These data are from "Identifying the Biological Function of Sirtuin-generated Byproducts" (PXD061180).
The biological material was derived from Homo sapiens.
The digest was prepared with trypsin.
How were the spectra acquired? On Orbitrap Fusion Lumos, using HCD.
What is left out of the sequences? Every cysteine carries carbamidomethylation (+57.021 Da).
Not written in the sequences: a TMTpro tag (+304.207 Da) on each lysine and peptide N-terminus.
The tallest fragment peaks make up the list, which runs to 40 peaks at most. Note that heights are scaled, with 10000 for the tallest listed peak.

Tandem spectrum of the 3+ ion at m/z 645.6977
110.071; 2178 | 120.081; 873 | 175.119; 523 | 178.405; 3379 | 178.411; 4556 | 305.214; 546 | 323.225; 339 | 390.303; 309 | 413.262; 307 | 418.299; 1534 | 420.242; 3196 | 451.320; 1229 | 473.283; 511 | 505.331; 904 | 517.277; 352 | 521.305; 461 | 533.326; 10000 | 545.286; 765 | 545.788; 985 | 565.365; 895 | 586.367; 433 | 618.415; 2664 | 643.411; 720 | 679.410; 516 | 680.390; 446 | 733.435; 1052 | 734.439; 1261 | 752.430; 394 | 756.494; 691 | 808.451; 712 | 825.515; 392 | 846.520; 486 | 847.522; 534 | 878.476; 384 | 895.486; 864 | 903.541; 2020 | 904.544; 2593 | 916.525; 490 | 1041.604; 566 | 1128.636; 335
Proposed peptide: LFNESHGIFLGLQR
Confidence: 99%
Molecular formula: C83[13C]7H140N22[15N]2O23
Theoretical neutral mass: 1934.0699 Da
Mass error: +0.7 ppm
Backbone bonds with an ion: 11 of 13
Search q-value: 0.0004
Observed mass: 1934.071 Da
Annotated peaks: [(175.119, "y1"), (473.283, "y4"), (586.367, "y5"), (733.435, "y6"), (846.520, "y7"), (903.541, "y8"), (418.299, "b1"), (565.365, "b2"), (679.410, "b3"), (808.451, "b4"), (895.486, "b5"), (545.286, "b7^2+"), (390.303, "a1"), (110.071, "immonium H"), (120.081, "immonium F"), (305.214, "cleaved tag"), (545.788, "b7^2+ isotope")]